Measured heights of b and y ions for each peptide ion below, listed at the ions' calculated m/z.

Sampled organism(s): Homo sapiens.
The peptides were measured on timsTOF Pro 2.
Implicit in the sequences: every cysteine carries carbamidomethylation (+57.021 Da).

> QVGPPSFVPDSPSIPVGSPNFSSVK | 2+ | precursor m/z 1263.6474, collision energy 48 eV
778.409 : 100.0 y7
1118.584 : 91.1 y11
1231.668 : 76.2 y12
865.441 : 72.3 y8
812.430 : 62.4 b8
713.362 : 52.5 b7

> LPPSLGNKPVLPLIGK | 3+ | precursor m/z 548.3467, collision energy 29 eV
716.948 : 100.0 y14(2+)
607.369 : 81.7 b12(2+)
836.560 : 53.9 y8
1248.804 : 46.1 y12
640.439 : 45.0 y6
527.355 : 42.2 y5
1135.720 : 25.0 y11

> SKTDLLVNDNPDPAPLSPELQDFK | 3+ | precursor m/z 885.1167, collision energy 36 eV
740.868 : 100.0 b14(2+)
671.356 : 79.8 y12(2+)
779.393 : 73.4 y6
889.452 : 65.6 b17(2+)
587.311 : 55.5 y10(2+)
998.487 : 52.3 y18(2+)
1173.615 : 46.3 y10
757.445 : 44.9 b7
1480.728 : 42.7 b14
658.377 : 25.7 b6
656.823 : 14.2 b12(2+)
876.446 : 12.4 y7
963.478 : 8.3 y8
1312.638 : 5.0 b12

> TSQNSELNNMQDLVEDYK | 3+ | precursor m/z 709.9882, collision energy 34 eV
570.766 : 100.0 y9(2+)
518.221 : 95.2 b5
310.176 : 90.3 y2
653.314 : 82.3 y5
554.246 : 81.7 y4
505.245 : 81.2 y8(2+)
766.398 : 78.0 y6
760.347 : 75.3 b7
881.425 : 72.6 y7
441.216 : 70.4 y7(2+)
425.203 : 69.9 y3
874.390 : 67.2 b8
1009.484 : 52.7 y8
431.188 : 51.1 b4
1362.559 : 48.4 b12
1119.474 : 45.7 b10
647.263 : 41.9 b6
684.809 : 38.2 y11(2+)
988.433 : 33.9 b9

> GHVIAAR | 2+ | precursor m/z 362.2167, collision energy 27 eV
529.346 : 100.0 y5
430.277 : 34.5 y4
294.156 : 24.2 b3
666.405 : 13.7 y6
317.193 : 10.5 y3
549.314 : 8.4 b6

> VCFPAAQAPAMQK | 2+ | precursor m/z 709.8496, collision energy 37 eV
260.106 : 100.0 b2
646.302 : 77.6 b6
774.360 : 65.1 b7
845.397 : 60.9 b8
1012.524 : 58.8 y10
477.249 : 56.2 y4
915.472 : 53.1 y9
407.175 : 52.1 b3
645.339 : 46.9 y6
844.435 : 44.3 y8
1013.487 : 41.7 b10
773.397 : 37.0 y7
574.302 : 36.5 y5
406.212 : 22.4 y3
1159.593 : 13.0 y11

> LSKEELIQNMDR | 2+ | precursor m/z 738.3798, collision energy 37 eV
458.261 : 100.0 b4
776.372 : 79.1 y6
535.229 : 55.6 y4
1018.499 : 52.3 y8
889.456 : 52.0 y7
813.472 : 43.3 b7
587.304 : 30.3 b5
700.388 : 28.9 b6
1147.541 : 27.8 y9
663.288 : 27.1 y5
329.218 : 14.8 b3

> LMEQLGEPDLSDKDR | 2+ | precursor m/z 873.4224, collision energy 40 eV
801.381 : 100.0 b7
418.241 : 88.2 y3
374.174 : 54.1 b3
502.233 : 52.1 b4
1131.528 : 52.1 y10
733.384 : 47.1 y6
1501.713 : 44.7 y13
620.300 : 35.8 y5
672.339 : 35.8 b6
1213.577 : 31.3 b11
1074.506 : 30.9 y9
615.317 : 26.4 b5
945.464 : 23.2 y8
1244.612 : 10.2 y11

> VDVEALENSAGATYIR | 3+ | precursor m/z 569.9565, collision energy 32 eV
952.485 : 100.0 y9
680.373 : 95.8 y6
514.251 : 95.2 b5
552.314 : 93.9 y4
541.267 : 78.8 y10(2+)
443.214 : 77.0 b4
627.335 : 77.0 b6
288.203 : 64.8 y2
623.351 : 63.6 y5
870.420 : 63.0 b8
451.266 : 46.7 y3
838.442 : 46.1 y8
751.410 : 38.2 y7
756.377 : 34.5 b7

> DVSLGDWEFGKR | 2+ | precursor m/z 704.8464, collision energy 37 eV
994.474 : 100.0 y8
507.304 : 93.6 y4
636.346 : 79.2 y5
302.135 : 56.4 b3
472.240 : 43.6 b5
937.453 : 40.2 y7
822.426 : 37.1 y6
360.235 : 32.8 y3
1194.590 : 30.4 y10
587.267 : 29.4 b6
1107.558 : 22.7 y9

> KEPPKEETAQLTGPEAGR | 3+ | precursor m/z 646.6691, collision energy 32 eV
687.342 : 100.0 y7
355.198 : 58.9 b3
258.145 : 56.1 b2
529.273 : 50.5 y5
800.426 : 45.7 y8
676.856 : 44.3 b12(2+)
840.931 : 41.5 y16(2+)
586.294 : 36.6 y6
928.485 : 28.6 y9

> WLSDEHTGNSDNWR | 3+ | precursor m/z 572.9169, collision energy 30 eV
709.290 : 100.0 y12(2+)
608.260 : 47.7 y10(2+)
765.832 : 36.6 y13(2+)
665.774 : 30.3 y11(2+)
771.816 : 28.3 b13(2+)
791.343 : 27.0 y6
543.739 : 24.8 y9(2+)
1215.514 : 24.6 y10
869.379 : 21.8 b7
677.300 : 20.8 y5
848.365 : 16.3 y7
475.241 : 16.1 y3
949.412 : 16.0 y8
590.268 : 15.8 y4
564.241 : 12.7 b10(2+)

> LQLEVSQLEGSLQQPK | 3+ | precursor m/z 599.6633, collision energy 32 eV
443.735 : 100.0 y8(2+)
778.420 : 83.8 y14(2+)
757.420 : 60.5 y7
484.277 : 53.3 b4
886.463 : 39.0 y8
583.345 : 37.1 b5
798.436 : 21.4 b7

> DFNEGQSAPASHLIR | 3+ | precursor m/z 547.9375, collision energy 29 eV
397.238 : 100.0 y7(2+)
951.537 : 91.9 y9
793.468 : 82.8 y7
476.272 : 71.6 y9(2+)
691.268 : 62.8 b6
377.146 : 52.9 b3
690.355 : 51.7 y13(2+)
568.812 : 48.7 y11(2+)
401.287 : 47.1 y3
563.210 : 44.1 b5
696.415 : 44.1 y6
506.188 : 42.5 b4
633.333 : 42.5 y12(2+)
263.103 : 41.4 b2
288.203 : 39.1 y2
538.346 : 33.3 y4
625.378 : 31.8 y5
864.505 : 30.6 y8
540.301 : 11.9 y10(2+)